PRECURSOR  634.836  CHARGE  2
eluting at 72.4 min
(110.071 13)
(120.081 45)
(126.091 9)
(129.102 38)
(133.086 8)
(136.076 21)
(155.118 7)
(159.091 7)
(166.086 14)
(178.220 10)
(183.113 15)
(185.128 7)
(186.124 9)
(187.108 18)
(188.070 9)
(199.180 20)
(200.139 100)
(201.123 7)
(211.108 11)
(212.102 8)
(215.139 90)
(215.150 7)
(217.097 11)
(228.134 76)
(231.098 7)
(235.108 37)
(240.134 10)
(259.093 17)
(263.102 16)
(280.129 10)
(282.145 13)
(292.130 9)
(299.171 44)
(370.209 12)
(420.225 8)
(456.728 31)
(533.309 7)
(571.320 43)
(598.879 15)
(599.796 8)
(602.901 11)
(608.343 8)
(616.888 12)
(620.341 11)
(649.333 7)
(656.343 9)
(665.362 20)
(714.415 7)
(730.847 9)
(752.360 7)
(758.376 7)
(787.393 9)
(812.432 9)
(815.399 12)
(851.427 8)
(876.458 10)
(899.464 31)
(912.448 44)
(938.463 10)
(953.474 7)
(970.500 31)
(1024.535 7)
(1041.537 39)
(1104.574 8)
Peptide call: NLAASFGKSINF [very strong]
Mods: none; Molecular formula: C58H89N15O17; Theoretical neutral mass: 1267.6561 Da; Matched intensity: 51%; Backbone bonds with an ion: 9 of 11; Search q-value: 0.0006; Measured neutral mass: 1267.657 Da; Residues the ladder does not order: N1-L2, K8-S9
Matched peaks: 200.139 a2; 228.134 b2; 120.081 Imm-F; 299.171 b3; 1041.537 y10; 235.108 int. SF; 970.500 y9; 899.464 y8; 665.362 y6; 263.102 y2-NH3; 183.113 int. SI-H2O; 166.086 y1; 282.145 b3-NH3; 370.209 b4; 211.108 b2-NH3; 217.097 int. SF-H2O; 876.458 b9; 280.129 y2; 812.432 y7; 292.130 int. SFG; 186.124 int. GK; 608.343 y5; 420.225 int. SFGK; 201.123 int. SI; 953.474 y9-NH3; 185.128 int. LA

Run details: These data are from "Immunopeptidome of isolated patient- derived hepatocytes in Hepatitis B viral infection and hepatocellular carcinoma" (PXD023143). The sample was obtained from Homo sapiens. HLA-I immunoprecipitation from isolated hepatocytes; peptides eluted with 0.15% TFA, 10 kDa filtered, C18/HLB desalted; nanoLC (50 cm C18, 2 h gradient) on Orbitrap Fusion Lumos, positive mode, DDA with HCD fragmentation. The sample: extract: HLA-I bound peptides (immunoprecipitation). The peptides went into the measurement without being digested by a protease. Mass spectrometer Orbitrap Fusion Lumos, fragmentation HCD.